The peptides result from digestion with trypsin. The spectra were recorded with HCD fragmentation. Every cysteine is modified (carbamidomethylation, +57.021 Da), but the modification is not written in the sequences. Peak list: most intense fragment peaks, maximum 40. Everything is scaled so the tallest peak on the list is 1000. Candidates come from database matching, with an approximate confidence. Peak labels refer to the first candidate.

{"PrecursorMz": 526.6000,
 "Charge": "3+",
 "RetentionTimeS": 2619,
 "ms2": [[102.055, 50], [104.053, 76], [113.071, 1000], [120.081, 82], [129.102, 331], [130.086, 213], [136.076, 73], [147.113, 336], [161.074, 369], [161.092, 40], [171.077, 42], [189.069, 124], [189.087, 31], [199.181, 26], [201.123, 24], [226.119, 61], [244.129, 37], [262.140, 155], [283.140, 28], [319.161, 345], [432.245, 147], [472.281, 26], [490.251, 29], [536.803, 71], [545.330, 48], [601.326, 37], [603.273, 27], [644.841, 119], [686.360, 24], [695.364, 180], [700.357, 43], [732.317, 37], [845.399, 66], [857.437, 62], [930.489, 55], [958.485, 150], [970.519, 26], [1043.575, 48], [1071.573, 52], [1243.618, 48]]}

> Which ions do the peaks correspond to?
147.113	y1 +K
262.140	y2 +D
319.161	y3 +G
432.245	y4 +I
545.330	y5 +L
472.281	y8^2 +REL
536.803	y9^2 +E
601.326	y10^2 +E
644.841	y11^2 +S
695.364	y12^2 +T
189.069	b2 +GM
129.102	y1-H2O
130.086	y1-NH3
244.129	y2-H2O
686.360	y12-H2O^2
161.074	a2
161.092	int. TS-CO
171.077	int. TS-H2O
189.087	int. TS
102.055	imm E
104.053	imm M

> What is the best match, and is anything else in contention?
GMTSEERELLIGDK
Est. probability: 99%

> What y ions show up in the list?
y1, y2, y3, y4, y5, y8, y9, y10, y11 and y12.

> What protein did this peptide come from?
Periostin (Postn, Q62009), residues 545 to 558.

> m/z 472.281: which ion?
For m/z 472.281, the assignment is y8^2: the last 8 residues (RELLIGDK), charge 2+.

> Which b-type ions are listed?
b2.